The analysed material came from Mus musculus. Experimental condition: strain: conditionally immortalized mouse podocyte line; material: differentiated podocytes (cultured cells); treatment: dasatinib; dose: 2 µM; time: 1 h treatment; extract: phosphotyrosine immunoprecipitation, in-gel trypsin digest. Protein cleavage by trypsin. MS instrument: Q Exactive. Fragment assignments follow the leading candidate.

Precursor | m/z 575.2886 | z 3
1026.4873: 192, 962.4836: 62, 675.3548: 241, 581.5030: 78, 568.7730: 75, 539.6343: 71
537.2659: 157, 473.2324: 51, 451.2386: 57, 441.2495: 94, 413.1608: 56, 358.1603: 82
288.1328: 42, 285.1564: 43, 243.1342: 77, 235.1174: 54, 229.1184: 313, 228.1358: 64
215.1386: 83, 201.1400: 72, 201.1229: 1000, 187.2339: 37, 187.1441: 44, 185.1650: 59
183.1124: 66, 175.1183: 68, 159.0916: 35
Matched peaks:
441.2495,y3
675.3548,y5
1026.4873,y8
229.1184,b2
358.1603,b3
962.4836,y8-CH4SO
201.1229,a2
215.1386,int LE-CO
228.1358,int VQ
235.1174,int PH
243.1342,int LE
285.1564,int VQG
Leading candidate: DLELVQGFM(ox)PHFFK 90%
PTMs: oxidation on M9 | Molecular formula: C82H118N18O21S | Calculated monoisotopic mass: 1722.8440 Da | Intensity explained: 70% | Protein: Plasminogen activator inhibitor 1 (Serpine1, P22777) | Order taken from the database: D1-L2, L4-Q6, G7-M9, P10-H11, F12-K14